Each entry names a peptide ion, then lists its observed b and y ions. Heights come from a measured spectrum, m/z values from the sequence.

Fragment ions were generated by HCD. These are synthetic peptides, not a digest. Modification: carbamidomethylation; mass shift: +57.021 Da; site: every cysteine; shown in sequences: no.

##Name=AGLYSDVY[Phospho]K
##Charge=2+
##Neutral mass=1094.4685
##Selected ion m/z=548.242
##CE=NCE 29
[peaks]
1) 129.066: 3 [b(2)]
2) 147.113: 3 [y(1)]
3) 242.150: 31 [b(3)]
4) 390.142: 21 [y(2)]
5) 405.213: 2 [b(4)]
6) 427.670: 10 [y(6)^2]
7) 484.212: 5 [y(7)^2]
8) 489.211: 13 [y(3)]
9) 512.723: 1 [y(8)^2]
10) 604.238: 20 [y(4)]
11) 691.270: 100 [y(5)]
12) 854.333: 93 [y(6)]
13) 967.417: 7 [y(7)]
14) 1024.439: 12 [y(8)]

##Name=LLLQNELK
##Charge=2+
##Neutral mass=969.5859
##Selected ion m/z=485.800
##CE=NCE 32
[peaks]
1) 147.113: 10 [y(1)]
2) 227.175: 45 [b(2)]
3) 260.197: 10 [y(2)]
4) 340.259: 2 [b(3)]
5) 372.716: 6 [y(6)^2]
6) 389.239: 5 [y(3)]
7) 429.258: 2 [y(7)^2]
8) 503.282: 26 [y(4)]
9) 631.341: 27 [y(5)]
10) 711.404: 1 [b(6)]
11) 744.425: 100 [y(6)]
12) 857.509: 22 [y(7)]

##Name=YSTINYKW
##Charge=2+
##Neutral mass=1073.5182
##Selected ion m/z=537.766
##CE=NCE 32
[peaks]
1) 205.097: 65 [y(1)]
2) 251.103: 49 [b(2)]
3) 333.192: 100 [y(2)]
4) 352.150: 6 [b(3)]
5) 362.195: 4 [y(5)^2]
6) 496.255: 42 [y(3)]
7) 579.277: 20 [b(5)]
8) 610.298: 85 [y(4)]
9) 723.382: 47 [y(5)]
10) 824.430: 61 [y(6)]
11) 911.462: 75 [y(7)]

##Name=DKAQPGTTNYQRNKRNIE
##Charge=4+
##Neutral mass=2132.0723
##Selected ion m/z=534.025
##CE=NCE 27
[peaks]
1) 148.060: 9 [y(1)]
2) 244.129: 18 [b(2)]
3) 299.153: 18 [b(6)^2]
4) 443.225: 45 [b(4)]
5) 479.252: 27 [y(11)^3]
6) 512.934: 9 [y(12)^3]
7) 529.297: 9 [y(8)^2]
8) 564.292: 100 [y(14)^3]
9) 597.299: 9 [b(6)]
10) 610.828: 27 [y(9)^2]
11) 624.986: 9 [b(16)^3]
12) 630.657: 9 [y(16)^3]
13) 667.850: 55 [y(10)^2]
14) 718.374: 82 [y(11)^2]
15) 768.898: 73 [y(12)^2]
16) 797.408: 27 [y(13)^2]
17) 845.935: 45 [y(14)^2]

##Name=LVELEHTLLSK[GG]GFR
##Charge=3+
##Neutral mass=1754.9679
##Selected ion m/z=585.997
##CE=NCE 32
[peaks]
1) 175.119: 27 [y(1)]
2) 213.160: 42 [b(2)]
3) 311.177: 7 [y(4)^2]
4) 322.187: 6 [y(2)]
5) 342.202: 12 [b(3)]
6) 379.209: 23 [y(3)]
7) 455.286: 7 [b(4)]
8) 586.830: 55 [y(9)^2]
9) 621.347: 10 [y(4)]
10) 651.352: 14 [y(10)^2]
11) 707.894: 26 [y(11)^2]
12) 708.379: 67 [y(5)]
13) 772.415: 100 [y(12)^2]
14) 821.463: 50 [y(6)]
15) 821.949: 45 [y(13)^2]
16) 822.436: 78 [b(7)]
17) 934.547: 31 [y(7)]
18) 935.520: 19 [b(8)]
19) 1035.595: 41 [y(8)]
20) 1172.653: 15 [y(9)]

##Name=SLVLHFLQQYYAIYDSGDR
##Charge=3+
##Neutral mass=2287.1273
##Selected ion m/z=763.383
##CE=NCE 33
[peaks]
1) 175.119: 22 [y(1)]
2) 201.123: 13 [b(2)]
3) 290.146: 1 [y(2)]
4) 300.192: 6 [b(3)]
5) 347.167: 6 [y(3)]
6) 405.747: 1 [b(7)^2]
7) 413.190: 1 [y(7)^2]
8) 413.276: 2 [b(4)]
9) 434.199: 66 [y(4)]
10) 469.777: 11 [b(8)^2]
11) 533.806: 22 [b(9)^2]
12) 549.226: 41 [y(5)]
13) 550.335: 13 [b(5)]
14) 615.338: 13 [b(10)^2]
15) 696.869: 2 [b(11)^2]
16) 697.403: 20 [b(6)]
17) 712.290: 100 [y(6)]
18) 810.487: 23 [b(7)]
19) 825.374: 55 [y(7)]
20) 896.411: 81 [y(8)]
21) 938.546: 26 [b(8)]
22) 1059.474: 42 [y(9)]
23) 1066.604: 43 [b(9)]
24) 1222.537: 11 [y(10)]
25) 1229.668: 21 [b(10)]
26) 1350.596: 2 [y(11)]
27) 1392.731: 3 [b(11)]
28) 1463.768: 5 [b(12)]